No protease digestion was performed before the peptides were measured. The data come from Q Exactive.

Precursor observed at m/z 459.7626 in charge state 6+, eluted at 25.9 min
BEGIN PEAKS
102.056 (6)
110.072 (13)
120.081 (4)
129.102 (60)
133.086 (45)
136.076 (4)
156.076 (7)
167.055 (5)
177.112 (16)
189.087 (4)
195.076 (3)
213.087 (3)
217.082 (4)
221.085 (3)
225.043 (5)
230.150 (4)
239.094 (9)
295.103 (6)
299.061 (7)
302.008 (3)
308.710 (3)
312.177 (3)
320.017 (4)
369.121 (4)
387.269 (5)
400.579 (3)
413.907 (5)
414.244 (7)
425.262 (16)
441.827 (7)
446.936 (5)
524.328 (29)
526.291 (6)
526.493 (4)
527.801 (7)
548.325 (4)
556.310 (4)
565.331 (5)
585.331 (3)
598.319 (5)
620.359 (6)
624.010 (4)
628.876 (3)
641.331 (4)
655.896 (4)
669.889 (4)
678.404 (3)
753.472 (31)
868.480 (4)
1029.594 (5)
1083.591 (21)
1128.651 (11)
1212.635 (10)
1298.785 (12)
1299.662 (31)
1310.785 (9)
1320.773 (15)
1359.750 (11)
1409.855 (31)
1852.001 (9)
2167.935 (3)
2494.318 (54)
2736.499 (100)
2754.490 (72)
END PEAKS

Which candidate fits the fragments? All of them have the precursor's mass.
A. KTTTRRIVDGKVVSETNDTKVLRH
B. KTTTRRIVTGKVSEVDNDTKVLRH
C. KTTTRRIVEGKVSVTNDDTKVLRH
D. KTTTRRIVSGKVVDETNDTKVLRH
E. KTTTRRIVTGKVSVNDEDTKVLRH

Choice A (KTTTRRIVDGKVVSETNDTKVLRH). How many b and y ions does each candidate match? 12 for A, 7 for B, 7 for C, 8 for D and 7 for E.

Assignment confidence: very high, 99%
Matched peaks:
102.056,immonium E
110.072,immonium H
156.076,y1
230.150,b2
312.177,y2
425.262,y3
524.328,y4
527.801,b9-NH3²⁺
556.310,b10-NH3²⁺
620.359,b11-NH3²⁺
628.876,b11²⁺
641.331,y11-H2O²⁺
669.889,b12-NH3²⁺
678.404,b12²⁺
753.472,y6
1083.591,y9
1128.651,b10
1212.635,y10
1299.662,y11